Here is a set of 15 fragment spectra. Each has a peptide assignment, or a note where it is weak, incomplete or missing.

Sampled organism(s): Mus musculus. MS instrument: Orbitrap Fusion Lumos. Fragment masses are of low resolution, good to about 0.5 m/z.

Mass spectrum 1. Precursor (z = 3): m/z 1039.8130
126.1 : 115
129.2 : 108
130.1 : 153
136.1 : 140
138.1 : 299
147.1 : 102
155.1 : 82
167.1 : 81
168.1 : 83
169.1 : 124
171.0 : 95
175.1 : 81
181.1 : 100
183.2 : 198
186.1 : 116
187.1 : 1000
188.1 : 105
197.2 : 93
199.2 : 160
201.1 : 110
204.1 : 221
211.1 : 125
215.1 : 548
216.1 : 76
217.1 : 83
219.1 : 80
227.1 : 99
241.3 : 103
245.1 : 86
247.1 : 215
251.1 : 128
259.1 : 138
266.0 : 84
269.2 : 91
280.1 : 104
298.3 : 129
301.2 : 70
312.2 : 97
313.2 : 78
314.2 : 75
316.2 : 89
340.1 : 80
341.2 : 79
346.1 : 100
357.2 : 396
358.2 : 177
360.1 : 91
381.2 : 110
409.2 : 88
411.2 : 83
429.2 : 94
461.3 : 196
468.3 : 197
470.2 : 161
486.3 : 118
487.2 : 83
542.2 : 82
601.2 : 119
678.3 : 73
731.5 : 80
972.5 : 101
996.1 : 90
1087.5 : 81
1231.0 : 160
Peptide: not identified

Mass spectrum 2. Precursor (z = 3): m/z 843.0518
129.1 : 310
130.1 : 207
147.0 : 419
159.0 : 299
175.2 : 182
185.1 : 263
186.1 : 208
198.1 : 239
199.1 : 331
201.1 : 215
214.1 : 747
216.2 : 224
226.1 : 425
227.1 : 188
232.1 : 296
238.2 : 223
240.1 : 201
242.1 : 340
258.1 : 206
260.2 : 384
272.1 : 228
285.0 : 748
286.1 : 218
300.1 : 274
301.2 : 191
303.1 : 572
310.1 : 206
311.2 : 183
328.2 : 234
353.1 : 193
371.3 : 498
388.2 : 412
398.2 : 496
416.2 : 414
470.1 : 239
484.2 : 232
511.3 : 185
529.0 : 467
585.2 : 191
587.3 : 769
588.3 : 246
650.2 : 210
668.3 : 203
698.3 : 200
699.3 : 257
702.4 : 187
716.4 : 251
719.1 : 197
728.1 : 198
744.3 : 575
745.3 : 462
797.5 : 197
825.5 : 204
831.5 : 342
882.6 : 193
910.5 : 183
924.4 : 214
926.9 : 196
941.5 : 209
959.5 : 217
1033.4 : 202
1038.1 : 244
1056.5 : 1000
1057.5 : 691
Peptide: SGSALLQS(ph)QSSTEDPKDEPTELK (tentative) / SGSALLQSQS(ph)STEDPKDEPTELK (speculative) / SGSALLQSQSS(ph)TEDPKDEPTELK (speculative) / SGSALLQSQSST(ph)EDPKDEPTELK (speculative)
Ion assignments for the first candidate: 129.1 = y(1)-H2O, 147.0 = y(1), 232.1 = b(3), 242.1 = y(2)-H2O, 260.2 = y(2), 285.0 = b(4)-H2O, 303.1 = b(4), 416.2 = b(5), 511.3 = b(6)-H2O, 587.3 = y(5), 588.3 = y(5) isotope, 698.3 = y(6)-H2O, 716.4 = y(6), 831.5 = y(7), 924.4 = a(9), 959.5 = y(8), 1056.5 = y(9), 1057.5 = y(9) isotope

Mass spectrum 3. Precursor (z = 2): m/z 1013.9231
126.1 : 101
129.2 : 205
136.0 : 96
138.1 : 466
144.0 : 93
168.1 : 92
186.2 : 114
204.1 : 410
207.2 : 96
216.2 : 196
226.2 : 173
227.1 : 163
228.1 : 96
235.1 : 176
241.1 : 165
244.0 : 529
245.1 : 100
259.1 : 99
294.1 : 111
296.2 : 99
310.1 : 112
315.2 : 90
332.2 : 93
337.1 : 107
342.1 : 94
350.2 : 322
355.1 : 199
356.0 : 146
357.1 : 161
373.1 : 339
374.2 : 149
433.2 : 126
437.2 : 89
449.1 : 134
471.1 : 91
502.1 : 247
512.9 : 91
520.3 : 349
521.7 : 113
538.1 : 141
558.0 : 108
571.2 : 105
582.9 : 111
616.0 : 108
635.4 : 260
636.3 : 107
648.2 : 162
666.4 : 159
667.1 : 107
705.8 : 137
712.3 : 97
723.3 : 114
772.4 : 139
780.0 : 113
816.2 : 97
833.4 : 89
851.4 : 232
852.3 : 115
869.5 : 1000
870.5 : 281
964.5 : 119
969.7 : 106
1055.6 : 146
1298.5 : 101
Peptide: NEEENIY(ph)SVPHDSTQGK (fair) / NEEENIYS(ph)VPHDSTQGK (speculative)
Ion assignments for the first candidate: 129.2 = y(1)-H2O, 186.2 = y(2)-H2O, 204.1 = y(2), 216.2 = a(2), 226.2 = b(2)-H2O, 244.0 = b(2), 315.2 = y(3)-NH3, 332.2 = y(3), 355.1 = b(3)-H2O, 373.1 = b(3), 433.2 = y(4), 502.1 = b(4), 520.3 = y(5), 616.0 = b(5), 635.4 = y(6), 636.3 = y(6) isotope, 712.3 = b(6)-NH3, 772.4 = y(7), 851.4 = y(8)-H2O, 852.3 = y(8)-H2O isotope, 869.5 = y(8), 870.5 = y(8) isotope, 1055.6 = y(10), 1298.5 = y(11)

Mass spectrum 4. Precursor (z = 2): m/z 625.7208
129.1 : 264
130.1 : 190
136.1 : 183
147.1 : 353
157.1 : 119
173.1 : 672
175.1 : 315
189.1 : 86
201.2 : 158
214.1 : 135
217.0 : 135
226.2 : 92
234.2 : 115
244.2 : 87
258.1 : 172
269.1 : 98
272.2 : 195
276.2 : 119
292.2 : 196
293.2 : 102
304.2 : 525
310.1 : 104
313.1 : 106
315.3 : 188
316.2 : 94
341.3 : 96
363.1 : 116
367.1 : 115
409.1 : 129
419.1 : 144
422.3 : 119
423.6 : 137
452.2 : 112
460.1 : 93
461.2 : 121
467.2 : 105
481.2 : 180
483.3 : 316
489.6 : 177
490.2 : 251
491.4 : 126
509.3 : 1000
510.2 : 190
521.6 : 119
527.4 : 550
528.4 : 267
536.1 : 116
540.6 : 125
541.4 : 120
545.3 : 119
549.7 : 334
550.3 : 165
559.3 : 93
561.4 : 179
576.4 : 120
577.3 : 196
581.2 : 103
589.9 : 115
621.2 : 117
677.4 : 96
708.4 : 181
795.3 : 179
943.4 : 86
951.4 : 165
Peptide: SSGS(ph)GSSMADER (fair) / S(ph)SGSGSSMADER (speculative) / SS(ph)GSGSSMADER (speculative)
Ion assignments for the first candidate: 147.1 = a(2), 157.1 = y(1)-H2O or b(2)-H2O, 175.1 = y(1), 214.1 = b(3)-H2O, 304.2 = y(2), 419.1 = y(3), 490.2 = y(4), 621.2 = y(5), 708.4 = y(6), 795.3 = y(7)

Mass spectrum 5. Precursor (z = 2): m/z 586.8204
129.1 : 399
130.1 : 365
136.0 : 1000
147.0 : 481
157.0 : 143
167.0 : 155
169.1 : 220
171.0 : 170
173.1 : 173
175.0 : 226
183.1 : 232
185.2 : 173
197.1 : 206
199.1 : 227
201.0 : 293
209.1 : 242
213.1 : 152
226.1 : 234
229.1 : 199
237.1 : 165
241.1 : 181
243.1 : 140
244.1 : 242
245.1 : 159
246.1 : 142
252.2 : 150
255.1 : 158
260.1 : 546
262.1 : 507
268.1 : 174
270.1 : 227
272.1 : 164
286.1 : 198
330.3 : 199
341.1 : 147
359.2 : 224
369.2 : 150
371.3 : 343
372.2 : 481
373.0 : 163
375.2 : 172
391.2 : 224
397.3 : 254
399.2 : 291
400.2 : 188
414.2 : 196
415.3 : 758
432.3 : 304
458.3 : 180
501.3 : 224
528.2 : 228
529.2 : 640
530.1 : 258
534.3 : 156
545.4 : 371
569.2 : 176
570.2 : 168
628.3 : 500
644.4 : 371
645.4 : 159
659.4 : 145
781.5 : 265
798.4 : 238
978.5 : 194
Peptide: LFS(ph)SILTAIK (fair) / LFSS(ph)ILTAIK (speculative)
Ion assignments for the first candidate: 129.1 = y(1)-H2O, 147.0 = y(1), 243.1 = b(2)-H2O or y(2)-NH3, 260.1 = y(2), 330.3 = b(3)-H3PO4, 414.2 = y(4)-H2O, 432.3 = y(4), 545.4 = y(5), 628.3 = b(5)

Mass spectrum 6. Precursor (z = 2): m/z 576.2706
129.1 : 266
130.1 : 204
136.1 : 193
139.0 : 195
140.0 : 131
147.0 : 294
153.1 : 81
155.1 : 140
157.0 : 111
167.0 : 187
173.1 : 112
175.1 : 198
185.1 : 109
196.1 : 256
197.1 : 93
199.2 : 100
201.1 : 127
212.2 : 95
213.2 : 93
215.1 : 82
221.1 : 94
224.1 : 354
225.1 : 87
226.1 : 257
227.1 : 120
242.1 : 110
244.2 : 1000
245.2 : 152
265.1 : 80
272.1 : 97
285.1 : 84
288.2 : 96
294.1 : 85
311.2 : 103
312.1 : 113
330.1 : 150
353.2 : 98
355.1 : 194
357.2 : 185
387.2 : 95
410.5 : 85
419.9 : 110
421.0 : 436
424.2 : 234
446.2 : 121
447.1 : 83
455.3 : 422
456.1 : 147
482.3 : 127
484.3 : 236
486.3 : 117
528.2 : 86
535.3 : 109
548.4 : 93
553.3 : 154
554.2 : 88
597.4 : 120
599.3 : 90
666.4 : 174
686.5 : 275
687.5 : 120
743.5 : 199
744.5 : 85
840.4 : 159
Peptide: GS(ph)SPGSLEIPK (tentative) / GSS(ph)PGSLEIPK (tentative)
Ion assignments for the first candidate: 129.1 = y(1)-H2O, 147.0 = y(1), 226.1 = y(2)-H2O, 244.2 = y(2), 294.1 = b(3)-H2O, 311.2 = b(4)-H3PO4, 312.1 = b(3), 357.2 = y(3), 421.0 = y(8)++, 455.3 = b(6)-H3PO4, 486.3 = y(4), 535.3 = b(6)-H2O, 553.3 = b(6), 599.3 = y(5), 666.4 = b(7), 686.5 = y(6), 687.5 = y(6) isotope, 743.5 = y(7), 744.5 = y(7) isotope, 840.4 = y(8)

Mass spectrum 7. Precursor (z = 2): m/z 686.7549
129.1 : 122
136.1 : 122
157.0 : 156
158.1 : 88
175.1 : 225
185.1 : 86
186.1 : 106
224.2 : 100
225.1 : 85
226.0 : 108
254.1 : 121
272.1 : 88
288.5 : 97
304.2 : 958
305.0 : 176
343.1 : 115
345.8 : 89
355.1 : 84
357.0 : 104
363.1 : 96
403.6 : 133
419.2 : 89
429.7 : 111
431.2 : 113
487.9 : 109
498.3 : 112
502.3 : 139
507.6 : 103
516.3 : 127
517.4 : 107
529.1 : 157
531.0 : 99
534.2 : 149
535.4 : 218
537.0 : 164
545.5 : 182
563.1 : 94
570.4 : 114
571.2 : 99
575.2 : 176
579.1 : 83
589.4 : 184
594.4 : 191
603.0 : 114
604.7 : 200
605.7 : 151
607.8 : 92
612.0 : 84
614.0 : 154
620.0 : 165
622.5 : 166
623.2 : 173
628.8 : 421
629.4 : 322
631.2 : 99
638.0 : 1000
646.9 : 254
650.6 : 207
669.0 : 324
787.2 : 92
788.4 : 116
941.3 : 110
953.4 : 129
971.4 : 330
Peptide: SPSS(ph)EDDRDER (good) / SPS(ph)SEDDRDER (speculative)
Ion assignments for the first candidate: 157.0 = a(2) or y(1)-H2O, 175.1 = y(1), 185.1 = b(2), 254.1 = b(3)-H2O, 272.1 = b(3), 304.2 = y(2), 345.8 = y(5)++, 419.2 = y(3), 575.2 = y(4), 638.0 = precursor-H3PO4++, 971.4 = b(9)-H3PO4

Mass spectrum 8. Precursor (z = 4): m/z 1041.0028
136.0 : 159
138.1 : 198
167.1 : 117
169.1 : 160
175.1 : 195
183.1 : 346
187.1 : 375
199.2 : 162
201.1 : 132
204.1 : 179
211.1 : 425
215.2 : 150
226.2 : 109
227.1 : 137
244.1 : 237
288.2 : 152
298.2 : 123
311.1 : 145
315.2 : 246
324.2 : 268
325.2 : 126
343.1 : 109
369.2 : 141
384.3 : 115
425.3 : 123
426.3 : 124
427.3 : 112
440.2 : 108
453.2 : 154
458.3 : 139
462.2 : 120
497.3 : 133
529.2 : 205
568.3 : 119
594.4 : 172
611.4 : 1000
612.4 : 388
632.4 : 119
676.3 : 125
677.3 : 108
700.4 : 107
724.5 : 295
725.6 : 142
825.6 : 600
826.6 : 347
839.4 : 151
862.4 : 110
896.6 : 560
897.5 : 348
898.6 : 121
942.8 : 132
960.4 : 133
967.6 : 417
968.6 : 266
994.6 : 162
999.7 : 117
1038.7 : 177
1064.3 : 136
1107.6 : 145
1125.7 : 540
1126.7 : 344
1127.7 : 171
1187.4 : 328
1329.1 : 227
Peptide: no confident match

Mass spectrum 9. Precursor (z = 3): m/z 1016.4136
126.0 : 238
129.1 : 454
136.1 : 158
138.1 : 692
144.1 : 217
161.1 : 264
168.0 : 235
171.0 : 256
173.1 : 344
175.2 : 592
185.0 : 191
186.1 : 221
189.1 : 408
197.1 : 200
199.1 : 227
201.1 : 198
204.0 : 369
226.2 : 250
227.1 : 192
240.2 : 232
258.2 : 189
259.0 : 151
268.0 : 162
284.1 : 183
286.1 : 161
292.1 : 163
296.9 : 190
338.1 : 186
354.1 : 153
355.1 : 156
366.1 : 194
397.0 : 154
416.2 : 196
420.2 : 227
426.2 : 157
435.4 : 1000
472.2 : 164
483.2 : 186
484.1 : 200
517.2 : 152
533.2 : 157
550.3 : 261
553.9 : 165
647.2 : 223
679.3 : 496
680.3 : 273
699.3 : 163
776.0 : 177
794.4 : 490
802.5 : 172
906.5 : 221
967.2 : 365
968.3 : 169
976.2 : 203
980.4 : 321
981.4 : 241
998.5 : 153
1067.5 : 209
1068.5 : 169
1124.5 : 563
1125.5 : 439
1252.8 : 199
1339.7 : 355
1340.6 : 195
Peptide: unassigned

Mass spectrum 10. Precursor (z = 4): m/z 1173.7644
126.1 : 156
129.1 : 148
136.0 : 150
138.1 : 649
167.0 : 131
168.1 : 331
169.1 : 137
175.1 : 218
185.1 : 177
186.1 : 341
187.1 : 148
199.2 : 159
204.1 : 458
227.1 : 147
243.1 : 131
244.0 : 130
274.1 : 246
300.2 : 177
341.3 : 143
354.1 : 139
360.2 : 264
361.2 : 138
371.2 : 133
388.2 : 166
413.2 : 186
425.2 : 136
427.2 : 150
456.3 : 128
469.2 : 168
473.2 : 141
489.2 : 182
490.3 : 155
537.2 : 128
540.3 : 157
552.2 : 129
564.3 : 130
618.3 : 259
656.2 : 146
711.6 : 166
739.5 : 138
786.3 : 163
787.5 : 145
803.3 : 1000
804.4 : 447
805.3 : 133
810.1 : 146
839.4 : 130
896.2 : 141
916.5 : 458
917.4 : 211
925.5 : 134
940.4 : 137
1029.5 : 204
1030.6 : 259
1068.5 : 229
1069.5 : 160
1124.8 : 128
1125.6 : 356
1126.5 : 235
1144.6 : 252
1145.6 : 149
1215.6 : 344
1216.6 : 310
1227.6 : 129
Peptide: unassigned

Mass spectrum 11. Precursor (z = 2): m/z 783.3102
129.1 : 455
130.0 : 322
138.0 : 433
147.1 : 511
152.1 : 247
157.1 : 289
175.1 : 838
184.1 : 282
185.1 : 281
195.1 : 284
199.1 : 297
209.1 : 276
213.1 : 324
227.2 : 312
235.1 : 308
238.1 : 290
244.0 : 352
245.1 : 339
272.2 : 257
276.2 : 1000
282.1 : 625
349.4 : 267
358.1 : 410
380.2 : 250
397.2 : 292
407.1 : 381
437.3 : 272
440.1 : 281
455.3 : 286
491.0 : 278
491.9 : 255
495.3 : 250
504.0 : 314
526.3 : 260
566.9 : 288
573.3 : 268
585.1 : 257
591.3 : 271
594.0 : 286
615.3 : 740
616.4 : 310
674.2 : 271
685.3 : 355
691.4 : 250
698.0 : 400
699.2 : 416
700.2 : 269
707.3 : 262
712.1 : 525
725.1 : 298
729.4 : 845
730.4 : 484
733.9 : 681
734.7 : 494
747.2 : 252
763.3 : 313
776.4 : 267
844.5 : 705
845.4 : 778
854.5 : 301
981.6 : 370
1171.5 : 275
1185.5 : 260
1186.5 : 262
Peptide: S(ph)PDCTHDNPLETR as its M+1 isotope (firm)
Ion assignments: 157.1 = y(1)-H2O, 175.1 = y(1), 276.2 = y(2), 282.1 = b(3)-H3PO4, 380.2 = b(3), 615.3 = y(5), 616.4 = y(5) isotope, 729.4 = y(6), 730.4 = y(6) isotope, 733.9 = precursor-H3PO4++, 844.5 = y(7), 981.6 = y(8), 1185.5 = y(10)

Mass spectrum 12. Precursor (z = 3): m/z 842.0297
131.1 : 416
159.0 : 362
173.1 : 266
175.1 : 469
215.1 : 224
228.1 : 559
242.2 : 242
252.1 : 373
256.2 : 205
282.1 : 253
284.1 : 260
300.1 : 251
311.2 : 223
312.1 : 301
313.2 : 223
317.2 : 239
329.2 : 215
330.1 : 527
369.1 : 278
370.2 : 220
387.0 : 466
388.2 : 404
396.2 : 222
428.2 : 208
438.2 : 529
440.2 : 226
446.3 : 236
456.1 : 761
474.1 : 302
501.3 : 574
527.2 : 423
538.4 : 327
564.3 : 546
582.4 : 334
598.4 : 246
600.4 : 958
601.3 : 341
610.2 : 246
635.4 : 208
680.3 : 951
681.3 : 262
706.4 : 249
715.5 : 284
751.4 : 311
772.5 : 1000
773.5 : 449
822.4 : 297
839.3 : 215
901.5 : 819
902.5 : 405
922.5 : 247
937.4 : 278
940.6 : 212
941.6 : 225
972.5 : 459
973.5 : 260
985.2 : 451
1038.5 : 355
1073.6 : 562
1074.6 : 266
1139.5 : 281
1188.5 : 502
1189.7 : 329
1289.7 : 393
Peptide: SAS(ph)TESGFHNHTDTAEGDVLAAAR (fair) / S(ph)ASTESGFHNHTDTAEGDVLAAAR (speculative) / SAST(ph)ESGFHNHTDTAEGDVLAAAR (speculative)
Ion assignments for the first candidate: 131.1 = a(2), 159.0 = b(2), 175.1 = y(1), 228.1 = y(2)-H2O or b(3)-H3PO4, 300.1 = y(3)-NH3, 317.2 = y(3), 329.2 = b(4)-H3PO4, 388.2 = y(4), 446.3 = b(12)+++, 501.3 = y(5), 582.4 = y(6)-H2O, 600.4 = y(6), 601.3 = y(6) isotope, 715.5 = y(7), 772.5 = y(8), 773.5 = y(8) isotope, 839.3 = y(16)++, 901.5 = y(9), 902.5 = y(9) isotope, 941.6 = y(18)++, 972.5 = y(10), 973.5 = y(10) isotope, 985.2 = y(19)++, 1073.6 = y(11), 1074.6 = y(11) isotope, 1188.5 = y(12), 1189.7 = y(12) isotope, 1289.7 = y(13)

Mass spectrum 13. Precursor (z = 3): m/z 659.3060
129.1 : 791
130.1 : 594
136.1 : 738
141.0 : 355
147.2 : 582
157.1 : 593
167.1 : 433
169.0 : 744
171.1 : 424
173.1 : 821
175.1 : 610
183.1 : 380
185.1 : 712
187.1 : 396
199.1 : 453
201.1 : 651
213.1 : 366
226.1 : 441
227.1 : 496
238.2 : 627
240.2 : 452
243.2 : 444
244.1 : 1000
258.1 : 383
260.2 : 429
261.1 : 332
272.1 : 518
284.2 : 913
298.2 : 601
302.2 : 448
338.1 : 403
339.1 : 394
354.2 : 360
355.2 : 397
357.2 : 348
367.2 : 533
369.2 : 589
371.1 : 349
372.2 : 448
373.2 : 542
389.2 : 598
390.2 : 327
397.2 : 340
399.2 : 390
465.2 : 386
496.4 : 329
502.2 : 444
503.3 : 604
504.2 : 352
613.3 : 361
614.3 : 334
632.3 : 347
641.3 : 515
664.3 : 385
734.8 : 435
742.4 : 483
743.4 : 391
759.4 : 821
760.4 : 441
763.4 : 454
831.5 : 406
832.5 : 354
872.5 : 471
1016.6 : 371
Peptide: S(ph)PAEPEAVNEIQQNELK (firm)
Ion assignments: 129.1 = y(1)-H2O, 147.2 = y(1), 167.1 = b(2)-H3PO4, 260.2 = y(2), 389.2 = y(3), 465.2 = b(4), 503.3 = y(4), 664.3 = b(7)-H3PO4 or b(12)-H2O++, 759.4 = y(6), 760.4 = y(6) isotope, 872.5 = y(7)

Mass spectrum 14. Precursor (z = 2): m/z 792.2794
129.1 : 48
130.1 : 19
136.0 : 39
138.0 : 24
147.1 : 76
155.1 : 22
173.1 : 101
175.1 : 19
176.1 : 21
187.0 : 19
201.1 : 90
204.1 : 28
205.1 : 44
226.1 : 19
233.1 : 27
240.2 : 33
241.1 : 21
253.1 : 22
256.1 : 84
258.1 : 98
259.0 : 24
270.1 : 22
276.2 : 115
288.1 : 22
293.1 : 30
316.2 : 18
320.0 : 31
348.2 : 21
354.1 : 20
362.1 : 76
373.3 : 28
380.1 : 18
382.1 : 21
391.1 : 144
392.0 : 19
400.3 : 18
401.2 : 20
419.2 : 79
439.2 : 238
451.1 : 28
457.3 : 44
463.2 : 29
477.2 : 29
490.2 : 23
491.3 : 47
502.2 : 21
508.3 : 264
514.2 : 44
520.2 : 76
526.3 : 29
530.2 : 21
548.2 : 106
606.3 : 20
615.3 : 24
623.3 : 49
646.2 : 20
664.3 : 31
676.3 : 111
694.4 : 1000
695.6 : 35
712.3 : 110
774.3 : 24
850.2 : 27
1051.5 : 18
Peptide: none found

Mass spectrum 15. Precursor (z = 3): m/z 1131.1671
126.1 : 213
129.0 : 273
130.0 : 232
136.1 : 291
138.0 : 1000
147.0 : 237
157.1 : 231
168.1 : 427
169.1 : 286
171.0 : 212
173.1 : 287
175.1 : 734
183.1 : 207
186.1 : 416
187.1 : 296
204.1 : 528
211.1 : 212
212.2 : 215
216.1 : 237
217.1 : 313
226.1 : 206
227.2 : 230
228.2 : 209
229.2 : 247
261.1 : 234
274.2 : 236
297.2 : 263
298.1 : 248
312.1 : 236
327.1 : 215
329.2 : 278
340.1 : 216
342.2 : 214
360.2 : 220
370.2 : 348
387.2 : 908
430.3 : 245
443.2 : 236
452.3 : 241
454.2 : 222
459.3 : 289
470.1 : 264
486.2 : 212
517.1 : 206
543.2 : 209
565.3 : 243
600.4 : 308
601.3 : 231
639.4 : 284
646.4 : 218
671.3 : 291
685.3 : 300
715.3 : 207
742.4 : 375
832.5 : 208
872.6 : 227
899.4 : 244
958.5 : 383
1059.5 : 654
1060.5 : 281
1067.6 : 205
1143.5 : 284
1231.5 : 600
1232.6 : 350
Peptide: S(ph)SDASSESVQTVSQMEVQSLTATSEAANVPDR (speculative) / SSDAS(ph)SESVQTVSQMEVQSLTATSEAANVPDR (speculative) / SS(ph)DASSESVQTVSQMEVQSLTATSEAANVPDR (speculative) / SSDASS(ph)ESVQTVSQMEVQSLTATSEAANVPDR (speculative)
Ion assignments for the first candidate: 157.1 = b(2)-H3PO4 or y(1)-H2O, 175.1 = y(1), 370.2 = b(3) or y(3)-NH3, 387.2 = y(3), 486.2 = y(4), 517.1 = b(6)-H3PO4, 600.4 = y(5), 671.3 = y(6), 742.4 = y(7), 958.5 = y(9), 1059.5 = y(10), 1060.5 = y(10) isotope, 1067.6 = y(20)++, 1231.5 = y(12), 1232.6 = y(12) isotope